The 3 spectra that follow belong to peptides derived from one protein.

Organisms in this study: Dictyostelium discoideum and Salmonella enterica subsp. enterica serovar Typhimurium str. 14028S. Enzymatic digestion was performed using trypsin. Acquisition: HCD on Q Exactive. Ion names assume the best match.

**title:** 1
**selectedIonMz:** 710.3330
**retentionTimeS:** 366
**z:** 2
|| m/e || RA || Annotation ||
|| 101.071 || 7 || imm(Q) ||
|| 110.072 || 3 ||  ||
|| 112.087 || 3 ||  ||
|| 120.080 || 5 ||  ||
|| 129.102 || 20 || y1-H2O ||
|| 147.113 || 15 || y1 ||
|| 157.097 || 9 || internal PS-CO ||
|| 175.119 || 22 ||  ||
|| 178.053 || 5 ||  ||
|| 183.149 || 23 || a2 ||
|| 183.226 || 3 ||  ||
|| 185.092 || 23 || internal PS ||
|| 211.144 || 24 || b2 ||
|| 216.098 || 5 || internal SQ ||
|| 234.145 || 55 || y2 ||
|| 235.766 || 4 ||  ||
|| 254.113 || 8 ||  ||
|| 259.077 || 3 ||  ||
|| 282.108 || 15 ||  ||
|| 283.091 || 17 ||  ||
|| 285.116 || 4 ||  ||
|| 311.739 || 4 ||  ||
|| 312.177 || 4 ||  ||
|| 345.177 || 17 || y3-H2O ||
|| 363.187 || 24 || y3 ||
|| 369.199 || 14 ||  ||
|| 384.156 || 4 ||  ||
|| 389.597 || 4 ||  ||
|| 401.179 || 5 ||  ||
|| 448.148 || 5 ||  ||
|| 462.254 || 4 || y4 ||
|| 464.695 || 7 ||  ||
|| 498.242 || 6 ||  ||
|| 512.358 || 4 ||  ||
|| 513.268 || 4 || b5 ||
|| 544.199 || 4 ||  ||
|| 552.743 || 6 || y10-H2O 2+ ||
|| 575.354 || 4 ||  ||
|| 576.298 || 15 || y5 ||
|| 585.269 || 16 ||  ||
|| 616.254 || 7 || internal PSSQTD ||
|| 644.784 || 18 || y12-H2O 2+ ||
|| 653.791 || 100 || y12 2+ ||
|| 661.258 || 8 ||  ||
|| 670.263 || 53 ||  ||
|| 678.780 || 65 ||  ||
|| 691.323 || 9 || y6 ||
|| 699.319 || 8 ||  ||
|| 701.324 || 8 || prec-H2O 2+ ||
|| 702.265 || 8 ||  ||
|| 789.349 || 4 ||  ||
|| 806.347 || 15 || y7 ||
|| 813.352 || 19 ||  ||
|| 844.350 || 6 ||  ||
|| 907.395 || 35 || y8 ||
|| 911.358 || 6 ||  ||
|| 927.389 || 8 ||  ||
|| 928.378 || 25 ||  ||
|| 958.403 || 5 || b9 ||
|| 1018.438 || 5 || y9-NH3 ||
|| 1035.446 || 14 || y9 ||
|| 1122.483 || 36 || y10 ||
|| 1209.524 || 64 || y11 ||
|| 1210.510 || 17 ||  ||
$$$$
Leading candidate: LPSSQTDDNVESK - 99%

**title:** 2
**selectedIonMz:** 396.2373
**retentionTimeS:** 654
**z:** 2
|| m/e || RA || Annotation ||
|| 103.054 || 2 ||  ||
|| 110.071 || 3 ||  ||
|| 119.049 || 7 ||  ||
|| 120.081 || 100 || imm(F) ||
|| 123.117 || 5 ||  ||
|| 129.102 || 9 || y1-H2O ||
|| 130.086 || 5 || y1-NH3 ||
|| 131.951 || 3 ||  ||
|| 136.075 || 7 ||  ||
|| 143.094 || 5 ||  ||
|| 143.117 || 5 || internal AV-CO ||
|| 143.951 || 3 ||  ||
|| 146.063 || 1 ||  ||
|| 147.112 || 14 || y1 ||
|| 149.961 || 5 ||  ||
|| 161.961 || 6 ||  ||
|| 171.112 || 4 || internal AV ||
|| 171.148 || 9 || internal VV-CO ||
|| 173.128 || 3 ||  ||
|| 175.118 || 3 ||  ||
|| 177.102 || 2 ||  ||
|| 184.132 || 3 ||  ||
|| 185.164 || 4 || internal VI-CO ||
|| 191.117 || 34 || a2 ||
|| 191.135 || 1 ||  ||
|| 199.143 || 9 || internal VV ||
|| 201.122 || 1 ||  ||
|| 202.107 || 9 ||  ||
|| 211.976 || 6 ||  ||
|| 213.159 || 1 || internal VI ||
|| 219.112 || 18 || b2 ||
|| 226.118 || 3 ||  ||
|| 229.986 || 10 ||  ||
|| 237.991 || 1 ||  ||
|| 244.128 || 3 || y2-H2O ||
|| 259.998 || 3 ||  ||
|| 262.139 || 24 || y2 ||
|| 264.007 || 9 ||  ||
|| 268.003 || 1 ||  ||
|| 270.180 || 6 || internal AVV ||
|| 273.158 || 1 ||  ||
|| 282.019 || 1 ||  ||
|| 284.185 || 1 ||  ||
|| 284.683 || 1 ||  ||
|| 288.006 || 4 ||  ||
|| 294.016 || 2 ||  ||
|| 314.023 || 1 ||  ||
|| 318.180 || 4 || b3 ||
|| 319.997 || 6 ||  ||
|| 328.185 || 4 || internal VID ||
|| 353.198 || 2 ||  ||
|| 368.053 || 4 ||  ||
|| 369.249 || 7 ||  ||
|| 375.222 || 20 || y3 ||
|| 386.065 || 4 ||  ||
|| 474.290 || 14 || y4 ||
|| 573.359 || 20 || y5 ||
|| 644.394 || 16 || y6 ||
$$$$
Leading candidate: FAVVIDK - 99%

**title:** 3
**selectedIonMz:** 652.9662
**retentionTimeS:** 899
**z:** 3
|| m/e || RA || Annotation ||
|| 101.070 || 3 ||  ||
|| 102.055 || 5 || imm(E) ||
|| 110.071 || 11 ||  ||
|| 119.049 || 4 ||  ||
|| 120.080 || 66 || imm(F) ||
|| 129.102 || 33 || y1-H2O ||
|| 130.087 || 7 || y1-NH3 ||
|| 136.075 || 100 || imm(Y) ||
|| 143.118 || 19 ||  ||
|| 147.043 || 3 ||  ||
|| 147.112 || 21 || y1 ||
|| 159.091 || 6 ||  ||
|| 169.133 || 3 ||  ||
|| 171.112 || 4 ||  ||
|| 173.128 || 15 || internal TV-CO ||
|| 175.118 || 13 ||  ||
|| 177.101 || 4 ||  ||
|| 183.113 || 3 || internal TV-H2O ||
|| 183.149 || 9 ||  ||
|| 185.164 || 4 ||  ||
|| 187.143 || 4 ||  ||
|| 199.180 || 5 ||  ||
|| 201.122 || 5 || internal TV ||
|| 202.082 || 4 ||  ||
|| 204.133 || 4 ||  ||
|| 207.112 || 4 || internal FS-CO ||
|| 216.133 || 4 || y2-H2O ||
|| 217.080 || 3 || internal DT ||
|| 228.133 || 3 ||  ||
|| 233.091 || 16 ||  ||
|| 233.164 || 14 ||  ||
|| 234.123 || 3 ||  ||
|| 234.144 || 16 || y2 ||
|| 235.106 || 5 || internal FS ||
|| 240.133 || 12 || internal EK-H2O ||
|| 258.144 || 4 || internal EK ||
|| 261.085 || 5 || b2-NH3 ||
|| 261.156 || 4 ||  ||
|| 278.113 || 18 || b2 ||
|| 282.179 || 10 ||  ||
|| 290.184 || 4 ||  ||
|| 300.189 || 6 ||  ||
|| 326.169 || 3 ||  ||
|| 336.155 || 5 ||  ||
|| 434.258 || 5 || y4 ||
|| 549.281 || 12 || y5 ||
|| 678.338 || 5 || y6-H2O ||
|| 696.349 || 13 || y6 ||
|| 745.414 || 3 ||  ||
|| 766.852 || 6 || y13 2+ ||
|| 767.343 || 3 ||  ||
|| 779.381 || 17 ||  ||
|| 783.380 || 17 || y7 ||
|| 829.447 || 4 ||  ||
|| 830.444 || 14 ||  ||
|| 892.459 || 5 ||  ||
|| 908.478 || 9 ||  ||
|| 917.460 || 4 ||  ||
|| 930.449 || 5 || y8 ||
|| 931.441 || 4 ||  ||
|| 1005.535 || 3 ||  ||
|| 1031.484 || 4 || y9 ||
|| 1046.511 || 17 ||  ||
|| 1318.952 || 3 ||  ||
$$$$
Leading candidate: YNFDEKETFSFDTVSK - 99%

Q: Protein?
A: Protein disulfide-isomerase 2 (pdi2, Q54EN4, Dictyostelium discoideum).

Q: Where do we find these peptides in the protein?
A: FAVVIDK (198-204), YNFDEKETFSFDTVSK (336-351), LPSSQTDDNVESK (491-503).

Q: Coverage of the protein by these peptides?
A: Of the 513 residues in the protein, the peptides cover 36, or 7%.